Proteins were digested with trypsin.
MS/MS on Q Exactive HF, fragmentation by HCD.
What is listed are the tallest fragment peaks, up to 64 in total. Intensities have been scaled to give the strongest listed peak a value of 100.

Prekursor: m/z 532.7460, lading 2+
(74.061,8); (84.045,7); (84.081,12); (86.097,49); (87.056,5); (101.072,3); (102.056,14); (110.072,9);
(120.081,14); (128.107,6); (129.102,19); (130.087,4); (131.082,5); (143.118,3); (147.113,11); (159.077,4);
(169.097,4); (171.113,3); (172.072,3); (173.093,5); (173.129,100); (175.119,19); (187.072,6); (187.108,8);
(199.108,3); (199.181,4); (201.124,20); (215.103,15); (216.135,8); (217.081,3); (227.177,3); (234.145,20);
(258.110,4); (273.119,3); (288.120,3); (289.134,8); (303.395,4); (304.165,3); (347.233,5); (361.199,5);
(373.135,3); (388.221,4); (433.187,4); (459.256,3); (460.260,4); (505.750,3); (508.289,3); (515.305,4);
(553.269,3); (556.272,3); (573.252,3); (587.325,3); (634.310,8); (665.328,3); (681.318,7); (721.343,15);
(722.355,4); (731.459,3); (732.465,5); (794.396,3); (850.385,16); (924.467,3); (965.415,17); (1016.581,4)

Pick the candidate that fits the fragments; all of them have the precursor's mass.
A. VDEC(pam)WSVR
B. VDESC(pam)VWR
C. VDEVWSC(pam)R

The answer is B.

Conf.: 90%
Annotation: y1 175.119, y2 361.199, y3 460.260, y4 634.310, y5 721.343, y6 850.385, y7 965.415, b2 215.103, a2 187.108, imm. E-H2O 84.045, imm. E 102.056